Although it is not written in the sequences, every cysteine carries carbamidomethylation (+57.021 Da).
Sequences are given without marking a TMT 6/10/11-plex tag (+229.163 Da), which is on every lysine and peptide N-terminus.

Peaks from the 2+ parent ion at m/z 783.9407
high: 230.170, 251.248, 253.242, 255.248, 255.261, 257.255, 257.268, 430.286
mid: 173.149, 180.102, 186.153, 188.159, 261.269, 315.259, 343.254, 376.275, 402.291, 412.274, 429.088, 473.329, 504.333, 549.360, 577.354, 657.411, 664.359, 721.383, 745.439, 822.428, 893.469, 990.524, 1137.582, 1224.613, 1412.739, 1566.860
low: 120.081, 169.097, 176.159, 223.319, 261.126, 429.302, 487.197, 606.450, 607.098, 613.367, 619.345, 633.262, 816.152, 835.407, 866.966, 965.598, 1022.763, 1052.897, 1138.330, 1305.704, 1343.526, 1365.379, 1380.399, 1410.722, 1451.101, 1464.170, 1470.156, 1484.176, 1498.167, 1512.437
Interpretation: ISFPATGCQK 99%
Formula: C64[13C]8H117N15[15N]2O19S
Intensity explained: 38%
Cleavages seen: 9 of 9
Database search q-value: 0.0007
Protein: 40S ribosomal protein S6 (A0A3Q2FT16)
Position in protein: 5-14
Order not fixed by the main ion series: none
Peak identities: 120.081 [imm F]; 230.170 [intact tag]; 315.259 [a1]; 343.254 [b1]; 376.275 [y1]; 402.291 [a2]; 412.274 [b2-H2O]; 430.286 [b2]; 487.197 [internal PATGC]; 504.333 [y2]; 549.360 [a3]; 577.354 [b3]; 664.359 [y3]; 721.383 [y4]; 745.439 [b5]; 822.428 [y5]; 893.469 [y6]; 990.524 [y7]; 1137.582 [y8]; 1224.613 [y9]; 1566.860 [prec]

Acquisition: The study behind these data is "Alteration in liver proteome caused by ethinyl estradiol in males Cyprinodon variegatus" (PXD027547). The sample was prepared from Cyprinodon variegatus. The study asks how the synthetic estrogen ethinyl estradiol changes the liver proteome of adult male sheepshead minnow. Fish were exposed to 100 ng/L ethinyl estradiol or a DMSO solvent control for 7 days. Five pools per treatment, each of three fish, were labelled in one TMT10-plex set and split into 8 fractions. Conditions of this sample: run type: fraction series; material: liver; sex: male; TMT mix: 5 ethinyl estradiol 100 ng/L pools and 5 solvent control (DMSO) pools; time: 7 days exposure. The enzyme used for digestion was trypsin. Tandem mass spectra were obtained on LTQ Orbitrap Elite.